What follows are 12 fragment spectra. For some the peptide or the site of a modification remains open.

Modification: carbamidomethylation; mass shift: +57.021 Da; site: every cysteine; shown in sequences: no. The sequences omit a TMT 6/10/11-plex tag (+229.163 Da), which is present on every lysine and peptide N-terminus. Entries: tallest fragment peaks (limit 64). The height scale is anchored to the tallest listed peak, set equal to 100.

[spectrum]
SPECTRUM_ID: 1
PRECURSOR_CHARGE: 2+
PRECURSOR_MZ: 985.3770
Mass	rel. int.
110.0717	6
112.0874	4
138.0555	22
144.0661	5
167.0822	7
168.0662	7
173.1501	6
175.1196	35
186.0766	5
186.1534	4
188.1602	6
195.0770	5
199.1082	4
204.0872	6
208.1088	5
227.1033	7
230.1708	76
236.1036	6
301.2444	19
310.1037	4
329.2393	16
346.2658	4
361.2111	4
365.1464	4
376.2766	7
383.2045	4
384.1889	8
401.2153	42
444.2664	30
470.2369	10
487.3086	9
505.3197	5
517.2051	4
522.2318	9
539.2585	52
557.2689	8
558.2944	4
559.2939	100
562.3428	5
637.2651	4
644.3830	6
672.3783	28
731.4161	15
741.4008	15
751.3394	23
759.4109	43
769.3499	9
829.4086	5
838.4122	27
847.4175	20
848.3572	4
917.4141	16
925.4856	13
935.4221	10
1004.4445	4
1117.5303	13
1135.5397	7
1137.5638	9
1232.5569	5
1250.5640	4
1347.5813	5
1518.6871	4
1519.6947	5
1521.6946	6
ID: VDDLS[Phospho]PS[Phospho]PDSS[Phospho]PER (confidence 60%); else VDDLSPS[Phospho]PDS[Phospho]S[Phospho]PER (confidence 35%)
These differ only in where the modification sits.
Protein: DDB1- and CUL4-associated factor 5 (Dcaf5, Q80T85) | Residues: 622-635 | Protein's organism: Mus musculus
Assignments, taking the likeliest candidate:
ion	m/z
immonium R-NH3	112.09
y1	175.12
tag ion	230.17
a1	301.24
b1	329.24
y3-H2O	383.20
y3-NH3	384.19
y3	401.22
b2	444.27
y4-H3PO4	470.24
y9-H3PO4++	517.21
y5-H3PO4	557.27
b3	559.29
a4	644.38
b4	672.38
b5-H3PO4	741.40
y7-H3PO4	769.35

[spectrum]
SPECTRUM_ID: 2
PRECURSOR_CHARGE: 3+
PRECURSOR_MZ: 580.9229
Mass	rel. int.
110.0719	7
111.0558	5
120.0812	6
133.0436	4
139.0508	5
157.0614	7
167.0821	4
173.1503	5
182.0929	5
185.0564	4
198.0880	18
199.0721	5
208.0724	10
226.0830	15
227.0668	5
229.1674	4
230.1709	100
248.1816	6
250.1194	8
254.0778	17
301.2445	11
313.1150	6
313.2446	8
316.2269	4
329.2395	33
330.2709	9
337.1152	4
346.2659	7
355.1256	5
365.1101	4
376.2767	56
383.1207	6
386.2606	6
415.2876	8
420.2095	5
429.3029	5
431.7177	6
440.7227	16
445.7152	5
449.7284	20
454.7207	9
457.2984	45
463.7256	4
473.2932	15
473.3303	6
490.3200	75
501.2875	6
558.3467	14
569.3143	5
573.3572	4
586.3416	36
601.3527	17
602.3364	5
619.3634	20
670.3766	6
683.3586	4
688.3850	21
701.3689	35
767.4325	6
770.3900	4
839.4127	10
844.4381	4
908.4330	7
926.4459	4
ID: VQEDS[Phospho]SS[Phospho]ENK (confidence 40%); else VQEDSS[Phospho]S[Phospho]ENK (confidence 30%); else VQEDS[Phospho]S[Phospho]SENK (confidence 25%)
These differ only in where the modification sits.
Protein: Transcriptional regulator ATRX (Atrx, Q61687) | Residues: 1417-1426 | Protein's organism: Mus musculus
Assignments, taking the likeliest candidate:
ion	m/z
tag ion	230.17
a1	301.24
b1	329.24
y1	376.28
a2	429.30
b2	457.30
y2-NH3	473.29
y2	490.32
a3	558.35
b3-NH3	569.31
b3	586.34
y3-H2O	601.35
y3-NH3	602.34
y3	619.36
b4-H2O	683.36
y4-H3PO4	688.39
b4	701.37
b5-H3PO4	770.39

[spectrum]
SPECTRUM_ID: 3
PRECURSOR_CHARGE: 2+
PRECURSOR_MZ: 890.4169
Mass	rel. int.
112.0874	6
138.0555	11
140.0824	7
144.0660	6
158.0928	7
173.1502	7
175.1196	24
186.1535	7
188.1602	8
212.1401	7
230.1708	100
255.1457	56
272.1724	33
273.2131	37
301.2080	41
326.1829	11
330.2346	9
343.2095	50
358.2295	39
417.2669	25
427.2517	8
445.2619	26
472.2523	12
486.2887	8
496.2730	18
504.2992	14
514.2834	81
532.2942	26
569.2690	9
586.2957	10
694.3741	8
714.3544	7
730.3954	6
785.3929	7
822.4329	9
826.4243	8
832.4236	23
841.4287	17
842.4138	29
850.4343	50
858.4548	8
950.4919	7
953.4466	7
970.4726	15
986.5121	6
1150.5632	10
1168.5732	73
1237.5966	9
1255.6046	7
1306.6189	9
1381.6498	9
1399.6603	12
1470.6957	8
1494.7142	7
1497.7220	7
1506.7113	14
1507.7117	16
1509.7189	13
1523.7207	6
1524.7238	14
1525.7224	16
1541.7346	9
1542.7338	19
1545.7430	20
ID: AGSS[Phospho]PTQGAQNEAPR (confidence 90%); else AGSSPT[Phospho]QGAQNEAPR (confidence 5%)
These differ only in where the modification sits.
Elemental formula: C66[13C]4H116N22[15N]O29P | Theoretical neutral mass: 1778.8151 Da | Protein: Transcription factor 20 (Tcf20, Q9EPQ8) | Residues: 585-599 | Protein's organism: Mus musculus | Residues the ladder does not order: P5-T6
Assignments, taking the likeliest candidate:
ion	m/z
immonium R-NH3	112.09
y1-NH3	158.09
y1	175.12
tag ion	230.17
y2-NH3	255.15
y2	272.17
a1	273.21
b1	301.21
y3-NH3	326.18
a2	330.23
y3	343.21
b2	358.23
a3	417.27
b3-H2O	427.25
b3	445.26
y4	472.25
b4-H3PO4	514.28
y5-NH3	569.27
y5	586.30
y6	714.35
y7	785.39
precursor-H3PO4++	841.43
y8	842.41
y9-NH3	953.45
y9	970.47
y11-H2O	1150.56
y11	1168.57
y12-H3PO4	1237.60
y14-H3PO4	1381.65

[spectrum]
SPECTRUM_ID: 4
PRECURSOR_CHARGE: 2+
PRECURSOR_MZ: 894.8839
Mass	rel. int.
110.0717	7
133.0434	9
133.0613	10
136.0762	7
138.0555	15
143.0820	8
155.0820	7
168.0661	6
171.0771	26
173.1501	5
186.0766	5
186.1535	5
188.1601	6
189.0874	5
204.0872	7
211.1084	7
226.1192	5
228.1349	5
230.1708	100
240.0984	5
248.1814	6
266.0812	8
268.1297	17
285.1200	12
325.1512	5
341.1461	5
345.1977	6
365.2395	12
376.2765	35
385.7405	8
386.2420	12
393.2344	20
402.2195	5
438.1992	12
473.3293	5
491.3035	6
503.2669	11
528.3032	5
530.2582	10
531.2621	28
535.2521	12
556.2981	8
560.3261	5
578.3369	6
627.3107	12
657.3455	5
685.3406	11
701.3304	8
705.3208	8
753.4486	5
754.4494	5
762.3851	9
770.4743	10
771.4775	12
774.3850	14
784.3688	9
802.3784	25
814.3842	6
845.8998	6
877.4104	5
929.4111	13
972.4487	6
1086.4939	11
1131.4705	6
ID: YYEEDS[Phospho]DSDK (confidence 50%); else YYEEDSDS[Phospho]DK (confidence 50%)
These differ only in where the modification sits.
Protein: E3 ubiquitin-protein ligase Praja-1 (Pja1, O55176) | Residues: 312-321 | Protein's organism: Mus musculus
Assignments, taking the likeliest candidate:
ion	m/z
immonium Y	136.08
tag ion	230.17
a1	365.24
y1	376.28
b1	393.23
y2	491.30
a2	528.30
b2	556.30
y3-H2O	560.33
y3	578.34
a3	657.35
b3	685.34
y5-H3PO4	762.39
b4	814.38
precursor-H3PO4++	845.90
y6-H3PO4	877.41
b5	929.41

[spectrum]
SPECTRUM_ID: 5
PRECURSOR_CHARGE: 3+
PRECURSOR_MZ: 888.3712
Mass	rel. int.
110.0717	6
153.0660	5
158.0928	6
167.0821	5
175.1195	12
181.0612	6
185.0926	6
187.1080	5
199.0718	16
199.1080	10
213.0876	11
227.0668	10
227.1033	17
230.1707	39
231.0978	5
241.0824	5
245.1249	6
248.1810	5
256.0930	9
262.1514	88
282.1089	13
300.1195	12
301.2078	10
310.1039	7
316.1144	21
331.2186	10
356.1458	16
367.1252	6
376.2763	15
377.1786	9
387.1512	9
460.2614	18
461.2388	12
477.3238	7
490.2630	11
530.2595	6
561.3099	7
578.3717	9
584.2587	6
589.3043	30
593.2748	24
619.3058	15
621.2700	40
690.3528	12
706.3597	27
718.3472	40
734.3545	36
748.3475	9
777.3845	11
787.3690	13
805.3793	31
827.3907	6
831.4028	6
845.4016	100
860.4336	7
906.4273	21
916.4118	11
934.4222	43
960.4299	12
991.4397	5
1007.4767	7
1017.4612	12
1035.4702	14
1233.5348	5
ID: TEEESETESEGS[Phospho]VDPEELDSR (confidence 70%); else TEEESETES[Phospho]EGSVDPEELDSR (confidence 25%)
These differ only in where the modification sits.
Protein: Translation initiation factor eIF2B subunit epsilon (Eif2b5, Q8CHW4) | Residues: 517-537 | Protein's organism: Mus musculus
Assignments, taking the likeliest candidate:
ion	m/z
y1-NH3	158.09
y1	175.12
int DP-CO	185.09
int PE-CO	199.11
int DP	213.09
int PE	227.10
tag ion	230.17
int ET	231.10
y2-NH3	245.12
y2	262.15
b1	331.22
int PEE	356.15
y3	377.18
b2	460.26
y4	490.26
a3	561.31
int PEELD	584.26
b3	589.30
y11-H3PO4++	593.27
y5	619.31
a4	690.35
b4	718.35
y6	748.35
a5	777.38
b5-H2O	787.37
b5	805.38
y7-H2O	827.39
y7	845.40
a6	906.43
b6-H2O	916.41
b6	934.42
y8	960.43
a7	1007.48
b7-H2O	1017.46
b7	1035.47
b9-H2O	1233.53

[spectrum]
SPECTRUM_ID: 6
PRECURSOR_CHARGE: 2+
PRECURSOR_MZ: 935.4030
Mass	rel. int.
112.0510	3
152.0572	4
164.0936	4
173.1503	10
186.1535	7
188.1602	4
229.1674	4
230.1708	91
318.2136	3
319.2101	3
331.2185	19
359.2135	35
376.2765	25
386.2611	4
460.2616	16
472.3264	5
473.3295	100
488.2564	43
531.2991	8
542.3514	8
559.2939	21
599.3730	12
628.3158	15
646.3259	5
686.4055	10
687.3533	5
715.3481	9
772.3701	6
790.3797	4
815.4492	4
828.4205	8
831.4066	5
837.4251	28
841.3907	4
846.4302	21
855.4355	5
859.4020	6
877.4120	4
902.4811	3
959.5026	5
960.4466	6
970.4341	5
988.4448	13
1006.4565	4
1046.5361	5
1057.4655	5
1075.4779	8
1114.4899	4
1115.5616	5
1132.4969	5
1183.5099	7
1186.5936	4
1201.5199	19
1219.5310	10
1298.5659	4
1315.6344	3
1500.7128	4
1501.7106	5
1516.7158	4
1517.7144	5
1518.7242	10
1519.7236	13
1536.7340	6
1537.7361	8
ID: EEASS[Phospho]GSESGS[Phospho]PK (confidence 65%); else EEAS[Phospho]SGSESGS[Phospho]PK (confidence 30%)
These differ only in where the modification sits.
Protein: Chromodomain-helicase-DNA-binding protein 2 (Chd2, E9PZM4) | Residues: 126-138 | Protein's organism: Mus musculus
Assignments, taking the likeliest candidate:
ion	m/z
tag ion	230.17
a1	331.22
b1	359.21
y1	376.28
a2	460.26
y2	473.33
b2	488.26
a3	531.30
y3-H3PO4	542.35
b3	559.29
y4-H3PO4	599.37
b4-H2O	628.32
b4	646.33
y5-H3PO4	686.41
b5-H3PO4	715.35
b6-H3PO4	772.37
y6-H3PO4	815.45
b7-H3PO4	859.40
y7-H3PO4	902.48
y8-H3PO4	959.50
b8-H3PO4	988.44
b9-H3PO4	1075.48
b10-H3PO4	1132.50

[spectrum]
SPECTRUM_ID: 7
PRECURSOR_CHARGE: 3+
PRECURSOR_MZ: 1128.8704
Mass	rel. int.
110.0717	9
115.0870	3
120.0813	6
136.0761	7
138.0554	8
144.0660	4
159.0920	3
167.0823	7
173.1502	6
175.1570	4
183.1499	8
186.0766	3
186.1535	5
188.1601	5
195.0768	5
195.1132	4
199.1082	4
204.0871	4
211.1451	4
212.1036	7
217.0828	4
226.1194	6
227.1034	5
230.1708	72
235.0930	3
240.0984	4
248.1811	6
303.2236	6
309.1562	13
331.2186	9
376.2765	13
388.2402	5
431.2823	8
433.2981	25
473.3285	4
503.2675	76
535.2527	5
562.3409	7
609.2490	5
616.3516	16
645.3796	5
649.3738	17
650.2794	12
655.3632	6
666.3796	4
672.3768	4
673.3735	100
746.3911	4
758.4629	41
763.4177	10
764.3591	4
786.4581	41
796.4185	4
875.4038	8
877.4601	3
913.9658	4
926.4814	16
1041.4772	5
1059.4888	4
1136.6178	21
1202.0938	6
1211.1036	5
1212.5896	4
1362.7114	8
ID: TGDLGIPPNPEDRS[Phospho]PS[Phospho]PEPIYNSEGK (confidence 99%)
Elemental formula: C135[13C]8H226N34[15N]2O54P2 | Theoretical neutral mass: 3383.5729 Da | Protein: Splicing factor 1 (Sf1, Q64213) | Residues: 67-92 | Protein's organism: Mus musculus | Residues the ladder does not order: P7-R13, S14-S16, P17-E18, P19-I20
Assignments:
ion	m/z
immonium Y	136.08
int IP-CO	183.15
int PP	195.11
int PE-CO	199.11
int IP	211.15
int PN	212.10
int SE	217.08
int PE	227.10
tag ion	230.17
a1	303.22
int PPN	309.16
b1	331.22
y1	376.28
b2	388.24
y2	433.30
b3	503.27
int PPNPE	535.25
y3	562.34
b4	616.35
a5	645.38
y4	649.37
int PPNPED	650.28
b5-H2O	655.36
b5	673.37
y5-NH3	746.39
a6	758.46
y5	763.42
b6	786.46
b13++	796.42
y6	926.48
y8	1136.62
y10	1362.71

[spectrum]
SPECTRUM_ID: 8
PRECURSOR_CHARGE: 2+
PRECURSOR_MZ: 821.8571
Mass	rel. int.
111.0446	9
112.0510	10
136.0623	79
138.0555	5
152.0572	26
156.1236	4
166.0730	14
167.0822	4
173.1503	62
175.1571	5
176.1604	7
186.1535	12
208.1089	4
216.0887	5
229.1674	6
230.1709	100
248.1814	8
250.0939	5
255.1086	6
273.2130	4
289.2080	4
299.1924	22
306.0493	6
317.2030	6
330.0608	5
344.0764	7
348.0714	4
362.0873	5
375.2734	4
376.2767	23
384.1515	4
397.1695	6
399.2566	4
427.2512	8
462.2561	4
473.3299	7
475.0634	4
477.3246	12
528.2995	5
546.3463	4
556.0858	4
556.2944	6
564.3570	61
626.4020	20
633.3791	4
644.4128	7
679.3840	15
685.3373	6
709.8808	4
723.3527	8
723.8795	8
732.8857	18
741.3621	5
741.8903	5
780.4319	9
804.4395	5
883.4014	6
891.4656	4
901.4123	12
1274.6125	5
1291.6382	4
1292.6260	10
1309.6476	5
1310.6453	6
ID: unidentified

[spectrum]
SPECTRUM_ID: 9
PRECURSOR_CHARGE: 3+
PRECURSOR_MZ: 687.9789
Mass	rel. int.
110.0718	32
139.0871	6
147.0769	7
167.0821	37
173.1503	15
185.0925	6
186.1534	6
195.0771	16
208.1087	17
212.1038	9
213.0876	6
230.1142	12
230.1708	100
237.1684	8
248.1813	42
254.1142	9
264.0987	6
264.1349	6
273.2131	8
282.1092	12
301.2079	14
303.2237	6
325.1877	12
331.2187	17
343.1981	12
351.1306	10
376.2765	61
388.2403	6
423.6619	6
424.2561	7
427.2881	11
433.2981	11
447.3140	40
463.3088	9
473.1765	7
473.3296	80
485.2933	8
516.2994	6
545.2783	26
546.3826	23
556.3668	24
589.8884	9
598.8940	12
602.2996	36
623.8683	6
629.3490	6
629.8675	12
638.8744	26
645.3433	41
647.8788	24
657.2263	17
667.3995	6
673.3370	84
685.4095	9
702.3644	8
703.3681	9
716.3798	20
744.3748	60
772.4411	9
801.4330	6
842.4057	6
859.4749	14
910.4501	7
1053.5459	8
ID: AEDGAAPS[Phospho]PSSET[Phospho]PK (confidence 90%)
Elemental formula: C75[13C]8H136N18[15N]2O36P2 | Theoretical neutral mass: 2060.9110 Da | Protein: Myristoylated alanine-rich C-kinase substrate (Marcks, P26645) | Residues: 131-145 | Protein's organism: Mus musculus | Residues the ladder does not order: E2-D3, P7-T13
Assignments:
ion	m/z
tag ion	230.17
y2++	237.17
a1	273.21
b1	301.21
y1	376.28
y2	473.33
b3	545.28
y3-H3PO4	556.37
b4	602.30
a5	645.34
b5	673.34
y4-H3PO4	685.41
a6	716.38
b6	744.37
y5-H3PO4	772.44
y6-H3PO4	859.47
b8-H3PO4	910.45

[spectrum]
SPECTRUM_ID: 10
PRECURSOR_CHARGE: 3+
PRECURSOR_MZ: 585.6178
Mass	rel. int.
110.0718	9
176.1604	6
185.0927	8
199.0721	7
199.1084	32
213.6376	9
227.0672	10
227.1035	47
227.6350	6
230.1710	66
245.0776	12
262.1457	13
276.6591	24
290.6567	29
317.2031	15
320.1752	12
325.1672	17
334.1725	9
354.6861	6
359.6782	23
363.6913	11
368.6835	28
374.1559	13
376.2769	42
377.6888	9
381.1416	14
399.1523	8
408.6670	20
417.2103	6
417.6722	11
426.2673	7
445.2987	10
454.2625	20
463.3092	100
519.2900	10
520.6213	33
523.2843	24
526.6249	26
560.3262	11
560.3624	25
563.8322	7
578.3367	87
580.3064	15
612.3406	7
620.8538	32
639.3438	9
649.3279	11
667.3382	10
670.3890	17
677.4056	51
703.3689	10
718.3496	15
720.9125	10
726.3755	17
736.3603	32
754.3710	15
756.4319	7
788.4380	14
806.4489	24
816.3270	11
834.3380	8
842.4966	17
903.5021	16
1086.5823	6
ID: SHS[Phospho]GSSPEVDSK (confidence 98%)
Elemental formula: C64[13C]8H118N17[15N]2O29P | Theoretical neutral mass: 1753.8290 Da | Protein: Serine/arginine repetitive matrix protein 2 (Srrm2, Q8BTI8) | Residues: 1533-1544 | Protein's organism: Mus musculus | Residues the ladder does not order: S3-S6
Assignments:
ion	m/z
immonium H	110.07
int SP	185.09
int PE-CO	199.11
int PE	227.10
b2++	227.64
tag ion	230.17
b3-H3PO4++	262.15
b4-H3PO4++	290.66
b1	317.20
b5-H3PO4++	334.17
b5-H2O++	374.16
y1	376.28
b6-H3PO4++	377.69
b6-H2O++	417.67
a2	426.27
y2-H2O	445.30
b2	454.26
y2	463.31
b3-H3PO4	523.28
y3-H2O	560.33
y3	578.34
b4-H3PO4	580.31
b5-H3PO4	667.34
y4	677.41
b6-H3PO4	754.37
y5-H2O	788.44
y5	806.45
b6-H2O	834.34
y6	903.50

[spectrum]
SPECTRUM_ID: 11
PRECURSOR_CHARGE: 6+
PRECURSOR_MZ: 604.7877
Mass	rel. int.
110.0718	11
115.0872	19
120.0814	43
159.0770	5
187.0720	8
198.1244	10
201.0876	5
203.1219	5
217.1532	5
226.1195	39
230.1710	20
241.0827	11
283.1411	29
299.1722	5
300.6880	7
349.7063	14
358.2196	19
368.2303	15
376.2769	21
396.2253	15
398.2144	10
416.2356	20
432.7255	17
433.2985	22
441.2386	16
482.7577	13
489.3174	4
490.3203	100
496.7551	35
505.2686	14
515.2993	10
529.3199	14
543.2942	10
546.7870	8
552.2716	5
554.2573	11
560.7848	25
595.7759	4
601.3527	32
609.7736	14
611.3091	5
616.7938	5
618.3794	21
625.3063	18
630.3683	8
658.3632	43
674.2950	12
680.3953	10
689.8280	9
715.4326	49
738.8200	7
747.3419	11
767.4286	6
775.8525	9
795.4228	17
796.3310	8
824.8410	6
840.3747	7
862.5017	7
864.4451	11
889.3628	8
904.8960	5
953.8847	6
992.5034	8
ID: GELEHS[Phospho]QQEEDGEEAMVGTPQGLFPQGGK with an M+1 precursor (confidence 99%)
Elemental formula: C145[13C]8H239N38[15N]2O57PS | Theoretical neutral mass: 3621.6700 Da | Protein: Chromogranin-A (Chga, P26339) | Residues: 303-331 | Protein's organism: Mus musculus | Residues the ladder does not order: G1-E2, S6-Q8, A15-L23
Assignments:
ion	m/z
immonium H	110.07
immonium F	120.08
int GT	159.08
int GE	187.07
int PQ-CO	198.12
int EA	201.09
y2++	217.15
int PQ	226.12
tag ion	230.17
int PQG	283.14
int QGL	299.17
y5-NH3++	349.71
y5++	358.22
y1	376.28
int PQGL	396.23
b5++	398.21
b2	416.24
b6-H3PO4++	432.73
y2	433.30
y3	490.32
b7-H3PO4++	496.76
b3	529.32
int PQGLF	543.29
b8-H3PO4++	560.78
y4-NH3	601.35
b8++	609.77
y4	618.38
b9-H3PO4++	625.31
a4	630.37
b4	658.36
b9++	674.30
b10-H3PO4++	689.83
y5	715.43
b10++	738.82
b11-H3PO4++	747.34
a5	767.43
b12-H3PO4++	775.85
b5	795.42
b11++	796.33
b12++	824.84
b13-H3PO4++	840.37
y6	862.50
b6-H3PO4	864.45
b13++	889.36
b14-H3PO4++	904.90
b14++	953.88
b7-H3PO4	992.50

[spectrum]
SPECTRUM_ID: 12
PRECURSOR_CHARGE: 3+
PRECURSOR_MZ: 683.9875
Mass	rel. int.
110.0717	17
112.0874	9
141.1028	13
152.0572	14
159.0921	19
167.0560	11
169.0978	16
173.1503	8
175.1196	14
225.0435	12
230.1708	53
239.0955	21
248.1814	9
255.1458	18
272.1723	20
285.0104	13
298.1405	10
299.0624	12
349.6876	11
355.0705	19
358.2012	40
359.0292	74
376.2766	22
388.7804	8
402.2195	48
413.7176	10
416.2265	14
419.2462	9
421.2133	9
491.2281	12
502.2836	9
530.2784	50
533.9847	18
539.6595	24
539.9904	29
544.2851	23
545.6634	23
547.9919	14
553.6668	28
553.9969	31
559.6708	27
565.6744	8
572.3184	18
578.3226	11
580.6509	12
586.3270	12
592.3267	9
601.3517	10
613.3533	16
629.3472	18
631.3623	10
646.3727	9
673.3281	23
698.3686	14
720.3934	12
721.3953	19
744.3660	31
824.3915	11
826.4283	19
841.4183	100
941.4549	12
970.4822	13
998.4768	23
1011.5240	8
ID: GDQVS[Phospho]QN[Deamidated]GLPAEQGSPR (confidence 90%)
Elemental formula: C78[13C]4H134N24[15N]O34P | Theoretical neutral mass: 2048.9367 Da | Protein: Spectrin beta chain, non-erythrocytic 1 (Sptbn1, Q62261) | Residues: 2123-2139 | Protein's organism: Mus musculus | Residues the ladder does not order: G1-D2, S5-N7, G8-L9, G14-S15
Assignments:
ion	m/z
immonium R-NH3	112.09
y1	175.12
tag ion	230.17
y2-NH3	255.15
y2	272.17
int PAE	298.14
b2	402.22
y4	416.23
y8++	421.21
a3	502.28
b3	530.28
y5	544.29
a4	601.35
b4	629.35
y6	673.33
b5-H3PO4	698.37
y7	744.37
y8-NH3	824.39
b6-H3PO4	826.43
y8	841.42
b7-H3PO4	941.45
b8-H3PO4	998.48
y10	1011.52

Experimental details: Organism of origin: Mus musculus.